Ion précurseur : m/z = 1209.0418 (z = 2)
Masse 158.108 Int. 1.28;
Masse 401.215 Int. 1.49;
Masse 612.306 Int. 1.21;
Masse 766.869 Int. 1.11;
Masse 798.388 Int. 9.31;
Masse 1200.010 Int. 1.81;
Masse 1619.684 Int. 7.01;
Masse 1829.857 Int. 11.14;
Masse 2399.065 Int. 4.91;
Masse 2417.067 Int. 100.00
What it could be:
* [+42.0106]-SGESGQPEAGPSHAGLDWPNPER 60%
Precursor neutral mass: 2416.069 Da
Peak labels:
401.215 → y3
612.306 → y5
798.388 → y6
766.869 → y14++
1829.857 → y17
1619.684 → b17
2417.067 → prec

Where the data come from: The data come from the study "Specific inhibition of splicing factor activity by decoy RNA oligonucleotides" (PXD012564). The sample derives from Homo sapiens. The sample: strain: HEK293; material: nuclear extract; extract: biotinylated RNA oligonucleotide pull-down. The peptides result from digestion with trypsin. Spectrometer: Q Exactive. These are deconvoluted peaks, so an ion of higher charge, the precursor included, can appear at its 1+ m/z.